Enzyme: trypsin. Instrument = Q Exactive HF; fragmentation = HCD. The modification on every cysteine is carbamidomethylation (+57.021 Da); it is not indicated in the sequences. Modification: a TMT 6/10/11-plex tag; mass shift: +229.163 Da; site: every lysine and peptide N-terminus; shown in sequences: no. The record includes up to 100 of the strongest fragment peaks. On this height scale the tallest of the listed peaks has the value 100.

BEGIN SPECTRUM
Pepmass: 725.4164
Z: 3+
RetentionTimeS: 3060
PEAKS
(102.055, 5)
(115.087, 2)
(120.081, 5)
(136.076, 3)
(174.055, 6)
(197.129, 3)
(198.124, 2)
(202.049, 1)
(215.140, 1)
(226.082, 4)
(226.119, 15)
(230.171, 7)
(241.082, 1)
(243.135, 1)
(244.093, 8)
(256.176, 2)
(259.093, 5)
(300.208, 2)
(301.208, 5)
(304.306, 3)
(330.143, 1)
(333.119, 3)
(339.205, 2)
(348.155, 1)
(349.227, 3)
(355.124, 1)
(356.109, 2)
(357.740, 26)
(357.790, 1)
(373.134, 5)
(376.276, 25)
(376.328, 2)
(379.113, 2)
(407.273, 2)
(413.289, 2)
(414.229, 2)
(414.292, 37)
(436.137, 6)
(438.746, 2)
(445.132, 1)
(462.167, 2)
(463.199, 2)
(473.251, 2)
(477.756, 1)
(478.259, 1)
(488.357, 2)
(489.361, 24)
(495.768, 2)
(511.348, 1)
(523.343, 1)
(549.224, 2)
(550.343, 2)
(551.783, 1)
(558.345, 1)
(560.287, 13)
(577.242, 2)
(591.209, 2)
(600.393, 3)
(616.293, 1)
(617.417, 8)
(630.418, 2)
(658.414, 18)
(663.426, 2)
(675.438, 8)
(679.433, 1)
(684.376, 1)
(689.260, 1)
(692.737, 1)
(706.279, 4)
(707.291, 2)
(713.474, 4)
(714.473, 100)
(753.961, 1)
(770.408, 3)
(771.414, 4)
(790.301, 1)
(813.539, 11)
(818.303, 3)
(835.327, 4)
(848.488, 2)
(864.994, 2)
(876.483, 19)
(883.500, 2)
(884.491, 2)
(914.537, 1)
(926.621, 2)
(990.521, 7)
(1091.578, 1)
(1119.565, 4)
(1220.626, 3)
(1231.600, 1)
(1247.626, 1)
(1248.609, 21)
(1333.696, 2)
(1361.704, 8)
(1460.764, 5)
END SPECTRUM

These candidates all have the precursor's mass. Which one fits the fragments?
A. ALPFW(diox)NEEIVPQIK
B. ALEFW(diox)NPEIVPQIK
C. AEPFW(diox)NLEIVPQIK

Option A. b and y ions matched to peaks: 18 for A, 14 for B and 13 for C.

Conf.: 0.90
Peak labels: y4 (714.473); b2 (414.292); y4++ (357.740); y1 (376.276); y2 (489.361); b8 (1248.609); b5 (876.483); b4 (658.414); internal PQ (226.119); y5 (813.539); internal NE (244.093); y3 (617.417); b9 (1361.704); tag ion (230.171); b6 (990.521); b10 (1460.764); b1 (301.208); internal NEE (373.134); F immonium (120.081); internal EE (259.093); E immonium (102.055); internal PFW(diox)NEE (835.327); b7 (1119.565); internal PFW(diox)NE (706.279); internal NE-H2O (226.082); y3-NH3 (600.393); y4-NH3++ (349.227); internal VP (197.129); internal W(diox)N (333.119); internal PQ-CO (198.124); internal PFW(diox)N (577.242); y6 (926.621); internal PQI (339.205); y5++ (407.273); a9 (1333.696); a5 (848.488); a4 (630.418); internal PFW(diox) (463.199); internal W(diox)NEE (591.209); internal NEE-H2O (355.124); internal EE-H2O (241.082); a7 (1091.578); internal EI-CO (215.140); internal EI (243.135); b3 (511.348)